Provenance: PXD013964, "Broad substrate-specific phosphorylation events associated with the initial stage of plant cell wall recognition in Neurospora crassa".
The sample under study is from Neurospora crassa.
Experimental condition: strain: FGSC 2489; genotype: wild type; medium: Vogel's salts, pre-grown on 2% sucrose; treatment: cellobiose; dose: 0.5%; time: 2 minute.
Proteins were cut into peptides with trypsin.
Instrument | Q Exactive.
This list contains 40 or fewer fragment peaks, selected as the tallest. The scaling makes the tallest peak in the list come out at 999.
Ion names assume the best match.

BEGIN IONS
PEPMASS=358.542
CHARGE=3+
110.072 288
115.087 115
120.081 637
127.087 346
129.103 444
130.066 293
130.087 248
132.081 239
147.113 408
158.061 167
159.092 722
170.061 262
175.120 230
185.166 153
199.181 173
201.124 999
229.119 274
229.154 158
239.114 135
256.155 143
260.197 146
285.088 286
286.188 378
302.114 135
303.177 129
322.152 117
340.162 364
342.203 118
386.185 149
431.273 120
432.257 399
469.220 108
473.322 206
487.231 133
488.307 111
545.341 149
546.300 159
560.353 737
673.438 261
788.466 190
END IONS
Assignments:
147.11,y(1) +K
473.32,y(4) +GLR
560.35,y(5) +S
673.44,y(6) +I
788.47,y(7) +D
129.10,y(1)-H2O
130.09,y(1)-NH3
286.19,y(2)-NH3
159.09,immonium W
Likeliest peptide: VWDISGLRK
Est. probability: 0.99
Mods: none | Chemical formula: C49H80N14O13 | Cleavages seen: 5 of 8 | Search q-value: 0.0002 | Source protein: Coatomer subunit alpha (NCU10066, Q7S028) | Protein positions: 167-175 | Neutral mass: 1072.604 Da